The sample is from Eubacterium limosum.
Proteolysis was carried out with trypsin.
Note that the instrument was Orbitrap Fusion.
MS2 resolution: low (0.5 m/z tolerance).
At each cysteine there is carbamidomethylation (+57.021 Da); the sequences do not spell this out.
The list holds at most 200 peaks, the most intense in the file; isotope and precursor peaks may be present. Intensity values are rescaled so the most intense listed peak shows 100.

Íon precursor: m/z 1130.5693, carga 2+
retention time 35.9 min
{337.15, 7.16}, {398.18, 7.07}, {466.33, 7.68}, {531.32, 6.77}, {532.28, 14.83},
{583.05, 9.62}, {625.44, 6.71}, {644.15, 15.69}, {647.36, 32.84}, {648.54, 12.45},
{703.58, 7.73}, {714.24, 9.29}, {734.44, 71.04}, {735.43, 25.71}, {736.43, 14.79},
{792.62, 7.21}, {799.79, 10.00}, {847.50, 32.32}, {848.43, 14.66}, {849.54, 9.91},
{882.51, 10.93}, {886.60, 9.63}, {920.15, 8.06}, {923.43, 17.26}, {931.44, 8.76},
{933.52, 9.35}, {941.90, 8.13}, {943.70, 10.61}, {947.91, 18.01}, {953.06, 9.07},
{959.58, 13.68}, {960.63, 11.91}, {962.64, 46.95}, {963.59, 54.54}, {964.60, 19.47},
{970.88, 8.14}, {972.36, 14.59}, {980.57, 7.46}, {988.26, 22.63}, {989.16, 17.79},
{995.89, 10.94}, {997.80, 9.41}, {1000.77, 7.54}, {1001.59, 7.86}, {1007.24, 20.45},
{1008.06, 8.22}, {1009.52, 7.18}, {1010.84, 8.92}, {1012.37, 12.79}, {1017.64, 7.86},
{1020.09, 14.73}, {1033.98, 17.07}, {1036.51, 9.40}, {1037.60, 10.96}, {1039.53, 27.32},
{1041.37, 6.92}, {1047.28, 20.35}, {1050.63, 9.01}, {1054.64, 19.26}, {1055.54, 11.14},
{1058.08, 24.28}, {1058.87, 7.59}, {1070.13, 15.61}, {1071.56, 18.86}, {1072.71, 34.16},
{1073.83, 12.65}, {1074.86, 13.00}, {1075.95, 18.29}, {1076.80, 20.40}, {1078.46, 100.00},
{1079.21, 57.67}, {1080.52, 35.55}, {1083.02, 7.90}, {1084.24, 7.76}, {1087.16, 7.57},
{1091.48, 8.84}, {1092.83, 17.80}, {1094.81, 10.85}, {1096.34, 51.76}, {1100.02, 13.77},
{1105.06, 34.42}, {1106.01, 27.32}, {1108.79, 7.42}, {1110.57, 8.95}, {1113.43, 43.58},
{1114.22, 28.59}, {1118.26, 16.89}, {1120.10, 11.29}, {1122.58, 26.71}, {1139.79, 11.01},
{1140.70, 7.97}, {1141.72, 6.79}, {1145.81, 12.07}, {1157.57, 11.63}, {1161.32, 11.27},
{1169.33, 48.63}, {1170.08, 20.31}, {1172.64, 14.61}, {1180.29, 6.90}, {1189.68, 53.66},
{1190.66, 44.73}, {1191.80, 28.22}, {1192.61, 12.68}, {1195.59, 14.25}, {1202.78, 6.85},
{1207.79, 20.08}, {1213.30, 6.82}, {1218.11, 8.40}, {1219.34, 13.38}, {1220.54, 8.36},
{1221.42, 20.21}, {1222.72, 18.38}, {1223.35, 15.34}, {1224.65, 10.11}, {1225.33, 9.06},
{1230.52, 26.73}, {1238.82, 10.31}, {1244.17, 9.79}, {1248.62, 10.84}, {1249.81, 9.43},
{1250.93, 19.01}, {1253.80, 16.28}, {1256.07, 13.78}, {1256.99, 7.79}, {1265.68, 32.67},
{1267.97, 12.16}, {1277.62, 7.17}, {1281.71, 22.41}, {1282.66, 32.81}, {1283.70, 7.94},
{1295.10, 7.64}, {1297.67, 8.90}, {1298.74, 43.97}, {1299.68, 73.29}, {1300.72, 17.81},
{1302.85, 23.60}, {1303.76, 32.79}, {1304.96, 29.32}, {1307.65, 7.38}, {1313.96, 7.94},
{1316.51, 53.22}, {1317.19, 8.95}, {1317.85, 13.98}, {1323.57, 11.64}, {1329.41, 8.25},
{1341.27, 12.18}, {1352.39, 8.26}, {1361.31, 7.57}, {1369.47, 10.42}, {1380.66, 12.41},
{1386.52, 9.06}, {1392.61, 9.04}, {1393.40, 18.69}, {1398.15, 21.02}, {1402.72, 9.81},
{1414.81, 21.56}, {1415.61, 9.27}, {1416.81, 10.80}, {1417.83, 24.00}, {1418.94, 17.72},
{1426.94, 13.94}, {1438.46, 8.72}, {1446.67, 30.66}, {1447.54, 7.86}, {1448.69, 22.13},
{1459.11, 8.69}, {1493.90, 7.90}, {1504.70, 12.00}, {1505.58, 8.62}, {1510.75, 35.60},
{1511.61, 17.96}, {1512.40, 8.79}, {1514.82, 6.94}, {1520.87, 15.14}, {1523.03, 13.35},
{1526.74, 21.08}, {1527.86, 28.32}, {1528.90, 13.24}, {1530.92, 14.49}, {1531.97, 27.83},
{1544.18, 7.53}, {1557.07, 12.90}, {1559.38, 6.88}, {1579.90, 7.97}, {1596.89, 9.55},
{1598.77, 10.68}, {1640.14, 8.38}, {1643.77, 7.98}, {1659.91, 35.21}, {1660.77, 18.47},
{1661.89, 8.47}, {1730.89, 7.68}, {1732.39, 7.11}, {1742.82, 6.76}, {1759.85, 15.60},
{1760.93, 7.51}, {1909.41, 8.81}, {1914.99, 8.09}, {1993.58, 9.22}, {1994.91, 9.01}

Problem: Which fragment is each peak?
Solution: y5 at 532.28 | y6 +D at 647.36 | y7 +S at 734.44 | y8 +L at 847.50 | y9 +D at 962.64 | y11 +NL at 1189.68 | y12 +L at 1302.85 | y13 +N at 1416.81 | y14 +N at 1530.92 | y15 +E at 1659.91 | y18^2+ +SEV at 988.26 | y19^2+ +V at 1037.60 | y20^2+ +V at 1087.16 | b10 at 1071.56 | b12 +NL at 1298.74 | b14 +DL at 1526.74 | y11-NH3 at 1172.64 | b12-NH3 at 1281.71 | y6 M+1 at 648.54 | y7 M+1 at 735.43 | y8 M+1 at 848.43 | y11 M+1 at 1190.66 | y15 M+1 at 1660.77

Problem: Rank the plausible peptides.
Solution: SVVSEVENNLNLDLSDGQLSK (0.99)

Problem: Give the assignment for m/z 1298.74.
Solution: The peak at m/z 1298.74 is assigned to b12, which represents the first 12 residues (SVVSEVENNLNL), charge 1+.

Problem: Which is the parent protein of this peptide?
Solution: Wzz/FepE/Etk N-terminal domain-containing protein (B2M23_14035, A0AAC9QVX0), residues 87 to 107; the same sequence is also encoded elsewhere (other genes: 1).

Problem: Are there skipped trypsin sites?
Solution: No missed sites.

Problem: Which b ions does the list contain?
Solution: b10, b12 and b14.